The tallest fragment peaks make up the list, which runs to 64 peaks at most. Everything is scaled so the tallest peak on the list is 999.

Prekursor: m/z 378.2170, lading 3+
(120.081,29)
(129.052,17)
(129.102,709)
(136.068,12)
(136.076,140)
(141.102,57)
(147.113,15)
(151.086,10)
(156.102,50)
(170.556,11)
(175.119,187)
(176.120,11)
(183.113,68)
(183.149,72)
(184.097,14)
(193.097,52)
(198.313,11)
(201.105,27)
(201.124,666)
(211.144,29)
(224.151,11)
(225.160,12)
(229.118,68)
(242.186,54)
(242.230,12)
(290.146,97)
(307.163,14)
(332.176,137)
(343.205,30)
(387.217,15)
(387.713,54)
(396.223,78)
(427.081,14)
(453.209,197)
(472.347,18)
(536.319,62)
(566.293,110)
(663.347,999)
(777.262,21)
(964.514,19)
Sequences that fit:
* N(+0.98)LIKPLYDR, 0.99
Formula: C52H85N13O15 | Backbone bonds with an ion: 7 of 8 | Protein match: Protein FAM13C (FAM13C, Q8NE31) | Organism: Homo sapiens | Measured neutral mass: 1131.629 Da
Fragment ions:
(120.081,29) = ?
(129.052,17) = ?
(129.102,709) = ?
(136.068,12) = ?
(136.076,140) = Y immonium
(141.102,57) = ?
(147.113,15) = ?
(151.086,10) = ?
(156.102,50) = ?
(170.556,11) = ?
(175.119,187) = y_1+
(176.120,11) = ?
(183.113,68) = ?
(183.149,72) = int PL-CO
(184.097,14) = ?
(193.097,52) = ?
(198.313,11) = ?
(201.105,27) = ?
(201.124,666) = a_2+
(211.144,29) = int PL
(224.151,11) = ?
(225.160,12) = ?
(229.118,68) = b_2+
(242.186,54) = int IK
(242.230,12) = ?
(290.146,97) = y_2+
(307.163,14) = ?
(332.176,137) = y_5++
(343.205,30) = ?
(387.217,15) = y_6-H2O++
(387.713,54) = y_6-NH3++
(396.223,78) = y_6++
(427.081,14) = ?
(453.209,197) = y_3+
(472.347,18) = ?
(536.319,62) = ?
(566.293,110) = y_4+
(663.347,999) = y_5+
(777.262,21) = ?
(964.514,19) = ?

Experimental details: In terms of species, the sample is from Homo sapiens. Protease for the digest: trypsin. The technique used to fragment the peptides was HCD.